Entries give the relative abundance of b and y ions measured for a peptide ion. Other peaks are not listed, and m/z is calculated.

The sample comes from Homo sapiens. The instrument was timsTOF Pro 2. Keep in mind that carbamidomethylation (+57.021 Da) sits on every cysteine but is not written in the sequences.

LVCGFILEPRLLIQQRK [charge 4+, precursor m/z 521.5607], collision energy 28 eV
373.190: 36% b3
527.846: 54% y8++
559.331: 46% y4
576.372: 79% y9++
640.893: 4% y10++
672.415: 24% y5
690.364: 34% b6
697.436: 77% y11++
753.978: 64% y12++
803.448: 25% b7
827.512: 100% y13++
856.023: 20% y14++
936.038: 60% y15++

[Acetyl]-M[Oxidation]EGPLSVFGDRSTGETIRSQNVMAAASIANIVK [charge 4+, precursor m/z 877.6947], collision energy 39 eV
319.096: 40% b2
376.117: 38% b3
473.170: 32% b4
473.308: 52% y4
544.345: 100% y5
586.254: 86% b5
651.366: 41% y13++
657.429: 77% y6
673.286: 26% b6
744.461: 38% y7
772.355: 22% b7
815.499: 57% y8
886.536: 60% y9
893.504: 82% y17++
919.423: 27% b8
957.573: 15% y10
1037.060: 49% y20++
1088.613: 41% y11
1161.045: 47% b21++
1210.579: 15% b22++
1276.099: 56% b23++
1311.618: 52% b24++
1347.136: 41% b25++
1426.171: 65% b27++

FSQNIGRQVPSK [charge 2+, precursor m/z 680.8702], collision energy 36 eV
331.198: 57% y3
477.209: 63% b4
590.293: 38% b5
714.426: 40% y6
771.447: 100% y7
803.416: 39% b7
931.474: 71% b8
998.574: 17% y9
1030.543: 99% b9
1214.628: 32% b11